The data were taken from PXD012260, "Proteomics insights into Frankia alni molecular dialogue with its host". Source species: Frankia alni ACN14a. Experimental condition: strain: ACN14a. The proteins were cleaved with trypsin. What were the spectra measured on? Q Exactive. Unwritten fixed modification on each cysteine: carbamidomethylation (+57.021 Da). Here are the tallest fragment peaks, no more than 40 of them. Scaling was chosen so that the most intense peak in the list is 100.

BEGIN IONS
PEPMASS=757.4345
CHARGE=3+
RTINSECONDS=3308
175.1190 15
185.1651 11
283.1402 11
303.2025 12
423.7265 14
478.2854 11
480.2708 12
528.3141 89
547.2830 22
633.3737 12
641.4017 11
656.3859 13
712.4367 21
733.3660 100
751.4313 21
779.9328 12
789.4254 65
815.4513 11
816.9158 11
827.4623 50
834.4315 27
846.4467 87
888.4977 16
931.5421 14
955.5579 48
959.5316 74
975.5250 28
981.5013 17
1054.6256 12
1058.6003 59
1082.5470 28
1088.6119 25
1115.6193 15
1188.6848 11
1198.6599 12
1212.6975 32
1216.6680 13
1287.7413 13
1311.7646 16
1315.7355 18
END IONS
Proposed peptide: RYAGIGDIIVGTVKDALPGAGVK
Conf.: high, 99%
Molecular formula: C102H172N28O30
Monoisotopic mass: 2269.2794 Da
Mass error: +1.0 ppm
Matched intensity: 73%
Source protein: Large ribosomal subunit protein uL14 (rplN, Q0RRR1)
Protein positions: 31-53
Peaks accounted for:
y3+ +GVK: 303.2025
y6+ +PGA: 528.3141
y7+ +L: 641.4017
y8+ +A: 712.4367
y9+ +D: 827.4623
y10+ +K: 955.5579
y10++: 478.2854
y11+ +V: 1054.6256
y13+ +GT: 1212.6975
y14+ +V: 1311.7646
y14++: 656.3859
b7+: 733.3660
b8+ +I: 846.4467
b8++: 423.7265
b9+ +I: 959.5316
b9++: 480.2708
b10+ +V: 1058.6003
b11+ +G: 1115.6193
b12+ +T: 1216.6680
b13+ +V: 1315.7355
b15++ +KD: 779.9328
b16++ +A: 815.4513
y20-H2O++: 931.5421
b12-H2O+: 1198.6599
a13+: 1287.7413
p-H2O+++: 751.4313
internal-PGAG: 283.1402